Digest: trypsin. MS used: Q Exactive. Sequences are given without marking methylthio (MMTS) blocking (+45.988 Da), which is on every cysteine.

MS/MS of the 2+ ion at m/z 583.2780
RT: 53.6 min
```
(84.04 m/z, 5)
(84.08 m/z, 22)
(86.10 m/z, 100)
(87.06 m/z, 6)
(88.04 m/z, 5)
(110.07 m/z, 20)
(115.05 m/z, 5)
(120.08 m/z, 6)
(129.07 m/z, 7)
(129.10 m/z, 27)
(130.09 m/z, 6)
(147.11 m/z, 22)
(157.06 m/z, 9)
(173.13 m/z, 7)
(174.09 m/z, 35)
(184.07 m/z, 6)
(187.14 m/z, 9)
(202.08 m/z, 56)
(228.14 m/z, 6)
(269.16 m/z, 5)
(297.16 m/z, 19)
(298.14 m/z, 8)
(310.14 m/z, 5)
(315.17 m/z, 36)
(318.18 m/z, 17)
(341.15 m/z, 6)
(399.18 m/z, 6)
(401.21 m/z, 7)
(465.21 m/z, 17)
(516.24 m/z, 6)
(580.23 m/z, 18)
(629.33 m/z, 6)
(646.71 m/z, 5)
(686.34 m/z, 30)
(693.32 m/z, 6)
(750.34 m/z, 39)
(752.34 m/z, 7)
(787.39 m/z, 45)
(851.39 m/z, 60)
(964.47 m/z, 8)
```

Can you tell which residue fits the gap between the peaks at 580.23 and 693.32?
The two peaks differ by 113.09; this matches leucine or isoleucine (L/I), residue mass 113.08.

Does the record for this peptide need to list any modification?
Yes, record oxidation on M8.

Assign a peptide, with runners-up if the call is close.
NSLTGLDM[Oxidation]GGGK
Estimated probability: 99%
Alternative assignments: none

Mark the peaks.
84.08: imm(K-NH3), 86.10: imm(L/I), 87.06: a1, 88.04: imm(D), 115.05: internal GG, 129.10: y1-H2O, 130.09: y1-NH3, 147.11: y1, 174.09: a2, 184.07: b2-H2O, 202.08: b2, 297.16: b3-H2O, 298.14: b3-NH3, 315.17: b3, 318.18: y4, 399.18: b4-NH3, 401.21: y5-CH4SO, 465.21: y5, 516.24: y6-CH4SO, 580.23: y6, 686.34: y8-CH4SO, 693.32: y7, 750.34: y8, 787.39: y9-CH4SO, 851.39: y9, 964.47: y10

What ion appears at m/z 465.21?
The peak at m/z 465.21 belongs to y5, i.e. the last 5 residues (MGGGK), charge 1+.